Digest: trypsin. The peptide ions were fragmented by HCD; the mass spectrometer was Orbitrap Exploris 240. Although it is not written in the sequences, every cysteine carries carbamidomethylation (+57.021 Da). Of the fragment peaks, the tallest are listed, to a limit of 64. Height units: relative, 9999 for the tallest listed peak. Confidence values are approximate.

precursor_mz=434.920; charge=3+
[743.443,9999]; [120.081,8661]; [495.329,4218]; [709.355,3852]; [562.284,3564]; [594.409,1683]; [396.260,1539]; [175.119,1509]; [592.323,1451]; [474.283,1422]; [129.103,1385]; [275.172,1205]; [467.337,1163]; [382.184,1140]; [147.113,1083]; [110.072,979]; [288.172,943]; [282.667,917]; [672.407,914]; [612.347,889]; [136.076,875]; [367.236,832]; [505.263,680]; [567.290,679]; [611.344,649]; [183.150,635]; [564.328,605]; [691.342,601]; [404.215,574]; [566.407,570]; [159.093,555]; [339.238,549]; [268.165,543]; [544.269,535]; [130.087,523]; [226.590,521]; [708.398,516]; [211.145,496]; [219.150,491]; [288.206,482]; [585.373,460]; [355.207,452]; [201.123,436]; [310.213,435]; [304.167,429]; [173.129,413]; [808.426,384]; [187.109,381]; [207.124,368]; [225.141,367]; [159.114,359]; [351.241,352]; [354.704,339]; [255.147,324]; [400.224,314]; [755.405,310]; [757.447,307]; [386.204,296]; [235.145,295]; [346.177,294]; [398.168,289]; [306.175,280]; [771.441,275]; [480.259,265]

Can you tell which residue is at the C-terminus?
Residue: lysine (K).

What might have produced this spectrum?
KGPLVVFGTEGAK (prob. 99%)

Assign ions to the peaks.
imm F 120.08
y1-H2O 129.10
y1-NH3 130.09
y1 147.11
internal PL-CO 183.15
y2-NH3 201.12
internal PL 211.15
internal GPL 268.17
y3 275.17
internal VFG 304.17
internal PLV 310.21
y7-H2O++ 346.18
internal GPLV 367.24
y4-H2O 386.20
b4 396.26
y4 404.22
a5 467.34
b5 495.33
y5 505.26
y6-H2O 544.27
y6 562.28
y7-H2O 691.34
y7 709.36
y8 808.43

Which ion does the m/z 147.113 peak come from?
m/z 147.113: y1, the last residue (K), charge 1+.

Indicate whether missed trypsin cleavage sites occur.
1 altogether: after K1.